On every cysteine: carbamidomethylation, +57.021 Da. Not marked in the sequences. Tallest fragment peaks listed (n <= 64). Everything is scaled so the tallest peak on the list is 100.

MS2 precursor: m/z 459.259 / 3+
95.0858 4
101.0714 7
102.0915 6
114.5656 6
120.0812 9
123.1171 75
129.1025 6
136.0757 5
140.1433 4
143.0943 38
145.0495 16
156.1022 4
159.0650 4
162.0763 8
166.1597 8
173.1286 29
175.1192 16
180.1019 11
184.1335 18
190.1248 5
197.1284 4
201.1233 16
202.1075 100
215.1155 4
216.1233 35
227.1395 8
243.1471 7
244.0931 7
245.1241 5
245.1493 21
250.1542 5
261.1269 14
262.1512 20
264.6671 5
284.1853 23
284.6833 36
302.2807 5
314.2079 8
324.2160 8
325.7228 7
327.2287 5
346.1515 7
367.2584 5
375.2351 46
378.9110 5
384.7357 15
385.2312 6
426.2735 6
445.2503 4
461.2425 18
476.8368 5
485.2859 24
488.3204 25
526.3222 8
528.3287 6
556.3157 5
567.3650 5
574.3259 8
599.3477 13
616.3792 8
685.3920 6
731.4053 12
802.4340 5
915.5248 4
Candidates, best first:
- TVLM(ox)LADQLLSR	0.99
Modifications: oxidation on M4
Formula: C59H106N16O19S
Calculated mass: 1374.7541 Da
Explained intensity: 28%
Bond coverage: 10 of 11
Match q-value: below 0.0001
Protein's organism: Ectocarpus siliculosus
Precursor neutral mass: 1374.755 Da
Residues whose order the peaks leave open: T1-V2
Explained peaks: [(101.0714, "imm. Q"), (173.1286, "a_2+"), (175.1192, "y_1+"), (201.1233, "b_2+"), (245.1241, "y_2-NH3+"), (262.1512, "y_2+"), (314.2079, "b_3+"), (375.2351, "y_3+"), (445.2503, "internal-LM(ox)LA"), (461.2425, "b_4+"), (488.3204, "y_4+"), (556.3157, "b_5-H2O+"), (574.3259, "b_5+"), (599.3477, "y_5-NH3+"), (616.3792, "y_5+"), (731.4053, "y_6+"), (915.5248, "y_8+")]

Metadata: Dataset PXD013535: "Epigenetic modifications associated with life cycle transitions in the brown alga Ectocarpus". Source organism: Ectocarpus siliculosus. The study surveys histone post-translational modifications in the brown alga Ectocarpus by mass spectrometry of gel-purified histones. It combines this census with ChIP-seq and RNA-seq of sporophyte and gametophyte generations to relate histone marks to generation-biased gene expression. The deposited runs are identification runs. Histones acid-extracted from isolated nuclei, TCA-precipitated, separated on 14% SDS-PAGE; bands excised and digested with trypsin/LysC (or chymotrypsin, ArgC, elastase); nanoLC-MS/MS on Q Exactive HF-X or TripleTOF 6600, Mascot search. Recorded for this sample: strain: Ec32; material: histones from isolated nuclei; extract: acid-extracted histones, SDS-PAGE gel band, protease digest. Proteolytic enzyme: trypsin. Acquired on Q Exactive HF-X with HCD.